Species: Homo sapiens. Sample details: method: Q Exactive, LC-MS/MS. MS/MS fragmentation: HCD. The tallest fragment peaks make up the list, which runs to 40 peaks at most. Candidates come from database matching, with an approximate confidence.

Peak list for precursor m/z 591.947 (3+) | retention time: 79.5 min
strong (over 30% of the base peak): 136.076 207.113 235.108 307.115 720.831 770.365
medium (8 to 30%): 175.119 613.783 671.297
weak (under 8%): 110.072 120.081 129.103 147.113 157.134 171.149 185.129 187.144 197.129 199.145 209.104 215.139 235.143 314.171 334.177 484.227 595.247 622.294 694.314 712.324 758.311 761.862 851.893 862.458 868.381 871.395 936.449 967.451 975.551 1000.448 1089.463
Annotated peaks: 175.119 y1 +R, 613.783 y9^2, 671.297 y10^2 +D, 720.831 y11^2 +V, 770.365 y12^2 +V, 851.893 y13^2 +Y, 235.108 b2 +AY, 334.177 b3 +V, 712.324 y11-NH3^2, 207.113 a2, 171.149 int. VV-CO, 199.145 int. VV, 314.171 int. VVD, 136.076 Imm-Y
Sequences that fit: {"AYVVDC(cam)SNREEIYR": 0.90}
Theoretical neutral mass: 1772.8152 Da | Bond coverage: 6 of 13 | Source protein: 17-beta-hydroxysteroid dehydrogenase 13 (HSD17B13, Q7Z5P4) | Organism: Homo sapiens | Stretches of unproven order: C6-Y13